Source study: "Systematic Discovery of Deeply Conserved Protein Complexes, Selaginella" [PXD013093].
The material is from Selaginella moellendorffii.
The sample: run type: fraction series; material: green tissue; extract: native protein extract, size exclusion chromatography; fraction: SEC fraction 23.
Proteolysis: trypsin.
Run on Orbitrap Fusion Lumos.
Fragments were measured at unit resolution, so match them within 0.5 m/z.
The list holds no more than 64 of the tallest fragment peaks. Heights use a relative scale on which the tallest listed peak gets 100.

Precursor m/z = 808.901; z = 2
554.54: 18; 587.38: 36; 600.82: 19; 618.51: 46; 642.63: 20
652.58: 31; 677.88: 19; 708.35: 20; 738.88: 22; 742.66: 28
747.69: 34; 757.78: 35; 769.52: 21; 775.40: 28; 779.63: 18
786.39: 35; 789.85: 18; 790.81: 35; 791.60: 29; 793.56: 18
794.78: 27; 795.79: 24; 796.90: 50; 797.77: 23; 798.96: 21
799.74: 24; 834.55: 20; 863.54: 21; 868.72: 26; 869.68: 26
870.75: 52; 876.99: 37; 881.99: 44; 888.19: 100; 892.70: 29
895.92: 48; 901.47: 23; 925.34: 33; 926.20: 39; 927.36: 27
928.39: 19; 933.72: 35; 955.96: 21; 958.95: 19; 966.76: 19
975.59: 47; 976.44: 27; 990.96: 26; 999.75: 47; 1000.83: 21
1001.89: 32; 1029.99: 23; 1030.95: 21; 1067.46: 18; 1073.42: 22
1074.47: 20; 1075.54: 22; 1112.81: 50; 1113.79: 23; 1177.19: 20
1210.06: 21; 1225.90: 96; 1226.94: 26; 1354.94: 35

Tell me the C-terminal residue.
Residue: aspartate (D).

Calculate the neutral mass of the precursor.
Result 1615.787 Da; calc: (m/z − 1.00728) × 2.

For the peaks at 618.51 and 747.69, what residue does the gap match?
The step is 129.18; glutamate (E) has residue mass 129.04 and matches it.

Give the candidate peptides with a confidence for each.
1) EAVTQLDLELLEED (95%)

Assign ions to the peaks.
618.51 is y5; 642.63 is b6; 747.69 is y6; 870.75 is b8; 975.59 is y8; 976.44 is y8 iso1; 999.75 is b9; 1000.83 is b9 iso1; 1112.81 is b10; 1113.79 is b10 iso1; 1225.90 is b11; 1226.94 is b11 iso1; 1354.94 is b12

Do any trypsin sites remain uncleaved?
It has none.

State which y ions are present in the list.
y5, y6 and y8.

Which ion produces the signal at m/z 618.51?
Ion: y5. m/z: 618.51. Corresponds to the last 5 residues (LLEED), charge 1+.

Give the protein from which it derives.
Uncharacterized protein (SELMODRAFT_403578, D8QRV1), residues 426 to 439.